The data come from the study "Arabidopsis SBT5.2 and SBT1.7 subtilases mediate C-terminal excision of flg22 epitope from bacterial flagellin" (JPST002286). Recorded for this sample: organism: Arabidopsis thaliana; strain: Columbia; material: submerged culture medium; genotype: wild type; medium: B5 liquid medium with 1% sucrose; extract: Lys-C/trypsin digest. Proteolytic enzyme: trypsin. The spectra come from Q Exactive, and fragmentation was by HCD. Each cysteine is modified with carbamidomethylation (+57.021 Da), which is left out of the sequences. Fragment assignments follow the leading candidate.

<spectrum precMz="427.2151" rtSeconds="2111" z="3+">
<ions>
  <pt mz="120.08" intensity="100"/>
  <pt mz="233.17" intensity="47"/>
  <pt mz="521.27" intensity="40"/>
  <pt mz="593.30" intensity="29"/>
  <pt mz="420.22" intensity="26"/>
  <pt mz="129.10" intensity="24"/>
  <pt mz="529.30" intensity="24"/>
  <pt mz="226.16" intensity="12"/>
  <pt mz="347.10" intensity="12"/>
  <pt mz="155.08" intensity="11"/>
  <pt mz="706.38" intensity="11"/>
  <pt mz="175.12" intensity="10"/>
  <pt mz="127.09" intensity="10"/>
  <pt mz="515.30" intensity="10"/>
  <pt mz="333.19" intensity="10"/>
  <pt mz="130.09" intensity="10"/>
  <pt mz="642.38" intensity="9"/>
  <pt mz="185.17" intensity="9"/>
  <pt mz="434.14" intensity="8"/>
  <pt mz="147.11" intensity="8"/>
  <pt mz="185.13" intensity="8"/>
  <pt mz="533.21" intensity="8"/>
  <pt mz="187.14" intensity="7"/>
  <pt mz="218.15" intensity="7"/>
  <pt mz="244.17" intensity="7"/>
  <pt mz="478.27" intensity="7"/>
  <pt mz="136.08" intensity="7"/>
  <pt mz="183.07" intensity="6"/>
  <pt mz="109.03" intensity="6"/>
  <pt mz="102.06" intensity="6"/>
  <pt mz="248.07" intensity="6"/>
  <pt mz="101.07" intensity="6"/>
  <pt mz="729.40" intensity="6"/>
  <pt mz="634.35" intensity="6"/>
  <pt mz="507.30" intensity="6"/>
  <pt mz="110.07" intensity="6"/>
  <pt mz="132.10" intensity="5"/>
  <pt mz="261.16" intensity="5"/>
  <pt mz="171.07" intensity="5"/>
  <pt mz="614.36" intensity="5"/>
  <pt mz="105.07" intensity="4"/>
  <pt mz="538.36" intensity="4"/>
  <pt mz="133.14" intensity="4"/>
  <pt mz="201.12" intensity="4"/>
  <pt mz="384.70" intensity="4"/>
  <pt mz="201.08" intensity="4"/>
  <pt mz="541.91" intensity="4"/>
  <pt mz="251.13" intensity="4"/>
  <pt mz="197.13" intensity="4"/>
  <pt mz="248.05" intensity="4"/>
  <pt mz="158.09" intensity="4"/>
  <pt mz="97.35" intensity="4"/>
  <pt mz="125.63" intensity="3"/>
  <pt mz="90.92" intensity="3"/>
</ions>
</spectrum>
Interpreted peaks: {"y1-NH3": 158.09, "y1": 175.12, "y3": 333.19, "y4": 420.22, "y5": 521.27, "b5": 533.21, "y6": 634.35}
Potential peptides:
* VSCADILTSASR	99%
Mass error: -0.3 ppm
Explained intensity: 17%
Bonds covered: 6 of 11
Measured neutral mass: 1278.623 Da